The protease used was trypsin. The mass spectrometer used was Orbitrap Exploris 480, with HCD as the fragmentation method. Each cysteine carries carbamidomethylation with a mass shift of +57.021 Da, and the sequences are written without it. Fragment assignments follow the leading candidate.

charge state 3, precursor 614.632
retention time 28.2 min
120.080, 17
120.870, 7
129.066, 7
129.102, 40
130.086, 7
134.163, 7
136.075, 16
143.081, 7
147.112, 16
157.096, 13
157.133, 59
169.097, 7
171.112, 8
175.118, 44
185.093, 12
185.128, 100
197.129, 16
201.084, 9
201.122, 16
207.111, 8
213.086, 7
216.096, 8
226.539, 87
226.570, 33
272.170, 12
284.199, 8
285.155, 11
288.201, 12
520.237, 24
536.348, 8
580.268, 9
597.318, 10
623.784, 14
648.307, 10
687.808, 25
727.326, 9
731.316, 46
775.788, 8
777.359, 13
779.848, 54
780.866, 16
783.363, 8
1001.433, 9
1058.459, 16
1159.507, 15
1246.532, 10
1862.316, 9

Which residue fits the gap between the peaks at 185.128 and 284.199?
Measured gap 99.071 versus residue mass 99.068: a match to valine (V).

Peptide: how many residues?
Length: 18 residues.

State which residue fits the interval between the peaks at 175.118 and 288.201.
The two peaks differ by 113.083; this matches leucine or isoleucine (L/I), residue mass 113.084.

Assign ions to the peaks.
y1 175.118, y2 288.201, y5 648.307, y6 777.359, y8 1001.433, y9 1058.459, y10 1159.507, y10++ 580.268, y11 1246.532, y11++ 623.784, y13++ 687.808, y14++ 731.316, y15++ 779.848, y15+++ 520.237, b2 185.128, b3 284.199, a2 157.133, internal GA 129.066, internal PS-CO 157.096, internal PS 185.093, internal VP 197.129, internal SGA 216.096

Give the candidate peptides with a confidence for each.
AIVPSGASTGSHEACELR - 99%